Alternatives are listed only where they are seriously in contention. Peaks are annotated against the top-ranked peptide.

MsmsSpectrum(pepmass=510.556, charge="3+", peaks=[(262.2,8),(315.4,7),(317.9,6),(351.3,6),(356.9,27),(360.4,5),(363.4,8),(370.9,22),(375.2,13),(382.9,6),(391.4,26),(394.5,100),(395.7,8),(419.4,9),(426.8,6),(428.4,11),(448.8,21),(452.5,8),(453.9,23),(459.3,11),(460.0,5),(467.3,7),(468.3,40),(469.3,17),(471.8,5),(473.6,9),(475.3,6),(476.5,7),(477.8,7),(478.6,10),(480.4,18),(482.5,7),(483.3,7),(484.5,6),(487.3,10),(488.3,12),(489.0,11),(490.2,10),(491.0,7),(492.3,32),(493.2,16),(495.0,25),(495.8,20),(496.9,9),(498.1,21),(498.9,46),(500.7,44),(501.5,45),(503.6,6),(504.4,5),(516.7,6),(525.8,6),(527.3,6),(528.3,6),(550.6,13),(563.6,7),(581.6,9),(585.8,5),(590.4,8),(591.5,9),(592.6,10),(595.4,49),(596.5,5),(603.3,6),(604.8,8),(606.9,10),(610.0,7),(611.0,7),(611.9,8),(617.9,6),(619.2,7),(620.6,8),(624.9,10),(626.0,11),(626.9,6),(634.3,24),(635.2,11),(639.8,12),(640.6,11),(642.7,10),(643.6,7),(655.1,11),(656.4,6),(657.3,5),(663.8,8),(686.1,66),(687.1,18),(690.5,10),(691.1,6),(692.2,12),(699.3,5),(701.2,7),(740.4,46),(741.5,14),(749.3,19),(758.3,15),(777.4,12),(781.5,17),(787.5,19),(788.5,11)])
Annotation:
- 351.3: y3
- 480.4: y4
- 595.4: y5
- 781.5: y6
- 391.4: y6 2+
- 448.8: y7 2+
- 634.3: b5
- 749.3: b6
- 375.2: b6 2+
- 468.3: b7 2+
- 590.4: b9 2+
- 487.3: b4-H2O
- 596.5: y5 isotope
- 635.2: b5 isotope
Putative peptide: KNDFEDWDEFGK
Reliability: 99%
Also possible: none close
Modified residues: none
Matched intensity: 19%

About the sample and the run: Species in the dataset: Bathymodiolus thermophilus and Bathymodiolus azoricus. The sample: material: gill tissue. Proteins were cut into peptides with trypsin. MS2 resolution: low (0.5 m/z tolerance).